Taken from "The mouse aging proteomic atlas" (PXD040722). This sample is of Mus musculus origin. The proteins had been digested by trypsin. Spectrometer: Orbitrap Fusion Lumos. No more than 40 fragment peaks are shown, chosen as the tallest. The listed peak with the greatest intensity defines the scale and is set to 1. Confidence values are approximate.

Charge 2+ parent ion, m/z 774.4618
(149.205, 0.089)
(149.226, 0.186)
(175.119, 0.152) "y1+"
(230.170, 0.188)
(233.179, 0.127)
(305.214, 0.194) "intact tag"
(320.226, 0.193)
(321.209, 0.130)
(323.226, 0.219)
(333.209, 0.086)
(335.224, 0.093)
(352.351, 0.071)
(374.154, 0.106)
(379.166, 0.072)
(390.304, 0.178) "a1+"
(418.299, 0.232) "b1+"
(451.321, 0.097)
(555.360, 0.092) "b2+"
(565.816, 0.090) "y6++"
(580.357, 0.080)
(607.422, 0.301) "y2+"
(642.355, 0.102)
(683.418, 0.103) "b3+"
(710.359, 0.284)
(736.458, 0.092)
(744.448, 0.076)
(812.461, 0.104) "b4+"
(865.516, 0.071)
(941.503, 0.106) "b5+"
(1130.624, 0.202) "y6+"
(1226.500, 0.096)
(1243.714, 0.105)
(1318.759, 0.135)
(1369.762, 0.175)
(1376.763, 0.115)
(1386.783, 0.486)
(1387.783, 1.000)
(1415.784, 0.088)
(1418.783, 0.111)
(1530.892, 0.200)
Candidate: [TMTpro]-IHQEEK[TMTpro]R (firm, 99%)
Modifications: a TMTpro tag on the N-terminus and a TMTpro tag on K6; Precursor error: +0.9 ppm; Intensity explained: 26%; Bond coverage: 6 of 6; Neutral mass: 1546.909 Da; Stretches of unproven order: none